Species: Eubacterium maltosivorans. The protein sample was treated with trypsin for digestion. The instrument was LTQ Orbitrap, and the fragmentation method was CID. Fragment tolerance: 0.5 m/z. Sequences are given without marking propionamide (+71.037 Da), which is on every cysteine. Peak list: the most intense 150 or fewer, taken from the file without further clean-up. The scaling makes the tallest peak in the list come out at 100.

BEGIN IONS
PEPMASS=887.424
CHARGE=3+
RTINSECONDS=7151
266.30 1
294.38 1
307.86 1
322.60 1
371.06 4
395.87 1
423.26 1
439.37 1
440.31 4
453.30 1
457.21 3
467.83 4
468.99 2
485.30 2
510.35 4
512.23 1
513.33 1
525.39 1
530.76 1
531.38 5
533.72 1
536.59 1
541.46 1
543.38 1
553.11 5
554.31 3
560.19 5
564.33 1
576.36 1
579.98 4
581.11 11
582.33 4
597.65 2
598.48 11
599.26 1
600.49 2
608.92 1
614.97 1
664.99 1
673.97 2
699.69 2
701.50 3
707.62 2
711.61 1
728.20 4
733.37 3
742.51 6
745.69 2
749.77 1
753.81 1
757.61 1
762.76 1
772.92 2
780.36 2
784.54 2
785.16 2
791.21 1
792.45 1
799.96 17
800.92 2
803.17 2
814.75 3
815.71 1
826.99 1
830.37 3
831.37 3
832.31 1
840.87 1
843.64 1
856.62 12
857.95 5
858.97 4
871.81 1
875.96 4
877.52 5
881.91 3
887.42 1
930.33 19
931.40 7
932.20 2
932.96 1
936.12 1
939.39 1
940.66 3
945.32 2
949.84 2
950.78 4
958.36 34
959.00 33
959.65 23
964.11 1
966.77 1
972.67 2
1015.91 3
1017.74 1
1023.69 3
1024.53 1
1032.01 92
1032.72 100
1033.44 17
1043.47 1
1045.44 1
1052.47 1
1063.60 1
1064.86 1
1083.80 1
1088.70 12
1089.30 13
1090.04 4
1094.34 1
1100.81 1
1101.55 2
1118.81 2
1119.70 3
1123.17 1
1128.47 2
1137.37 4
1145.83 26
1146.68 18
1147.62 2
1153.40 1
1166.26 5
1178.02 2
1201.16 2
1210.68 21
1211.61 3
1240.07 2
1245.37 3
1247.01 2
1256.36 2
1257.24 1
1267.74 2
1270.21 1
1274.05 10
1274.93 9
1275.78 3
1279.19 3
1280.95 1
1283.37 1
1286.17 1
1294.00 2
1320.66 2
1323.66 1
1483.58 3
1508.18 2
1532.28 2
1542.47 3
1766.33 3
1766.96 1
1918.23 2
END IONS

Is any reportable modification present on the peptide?
No.

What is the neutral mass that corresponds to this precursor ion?
Taking the proton mass 1.00728 off the m/z and then multiplying by 3 gives 2659.250 Da.

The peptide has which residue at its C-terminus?
Lysine, K.

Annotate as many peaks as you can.
531.38 = y4; 598.48 = b6; 742.51 = y13^2; 799.96 = y14^2; 856.62 = y15^2; 877.52 = y8; 930.33 = y16^2; 958.36 = y17^2; 1032.01 = y18^2; 1088.70 = y19^2; 1101.55 = y10-17; 1118.81 = y10; 1145.83 = y20^2; 1274.05 = y23^2; 1320.66 = y12; 1483.58 = y13

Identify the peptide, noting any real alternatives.
IGAENIFGFLDYSDQISGSDRNNK
Match confidence: 99%

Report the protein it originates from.
Carbon monoxide dehydrogenase (CPZ25_018710, A0A4P9CC58), residues 210 to 233.

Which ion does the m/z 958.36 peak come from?
That peak, m/z 958.36, is y17^2: the last 17 residues (GFLDYSDQISGSDRNNK), charge 2+.